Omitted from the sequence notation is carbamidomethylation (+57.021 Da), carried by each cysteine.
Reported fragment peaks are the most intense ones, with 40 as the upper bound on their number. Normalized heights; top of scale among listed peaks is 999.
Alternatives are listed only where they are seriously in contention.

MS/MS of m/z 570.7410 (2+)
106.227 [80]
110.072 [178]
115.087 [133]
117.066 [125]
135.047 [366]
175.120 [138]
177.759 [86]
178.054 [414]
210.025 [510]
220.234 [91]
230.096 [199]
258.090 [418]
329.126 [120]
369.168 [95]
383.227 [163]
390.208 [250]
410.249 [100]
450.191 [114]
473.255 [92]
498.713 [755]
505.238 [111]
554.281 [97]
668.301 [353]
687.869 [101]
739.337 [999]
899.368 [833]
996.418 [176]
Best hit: GSPCAYDQSR
Match probability: 0.99
Chemical formula: C45H69N15O18S
Calculated monoisotopic mass: 1139.4666 Da
Mass error: +0.8 ppm
Backbone bonds with an ion: 7 of 9
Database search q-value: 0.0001
Neutral mass: 1139.467 Da
Residues the ladder does not order: G1-S2, Q8-S9
Marked peaks: 117.066 -> a2; 175.120 -> y1; 230.096 -> int PC-28; 258.090 -> int PC; 329.126 -> int PCA; 390.208 -> y3; 450.191 -> y7^2; 498.713 -> y8^2; 505.238 -> y4; 668.301 -> y5; 739.337 -> y6; 899.368 -> y7; 996.418 -> y8

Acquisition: Peptides were produced with trypsin as the protease. These are HCD spectra acquired on Q Exactive.